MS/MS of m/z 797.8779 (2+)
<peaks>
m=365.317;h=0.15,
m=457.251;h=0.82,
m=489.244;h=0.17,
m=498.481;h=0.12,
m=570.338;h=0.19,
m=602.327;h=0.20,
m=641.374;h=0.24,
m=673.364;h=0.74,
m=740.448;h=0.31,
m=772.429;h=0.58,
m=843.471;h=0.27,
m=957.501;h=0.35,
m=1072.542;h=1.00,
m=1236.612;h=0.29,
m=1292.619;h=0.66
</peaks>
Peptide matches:
1. EEYGQTVM(ox)AIFYK [90%]
Matched intensity: 21%
Cleavages seen: 3 of 12
Measured neutral mass: 1593.741 Da
Residues whose order the peaks leave open: E1-M8, F11-K13
Peak identities: y3 at 457.251, y4 at 570.338, y5 at 641.374

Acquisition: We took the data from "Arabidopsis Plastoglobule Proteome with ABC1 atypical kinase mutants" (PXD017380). The specimen is from Arabidopsis thaliana. The peptides come from proteins digested with trypsin. Source instrument: Q Exactive.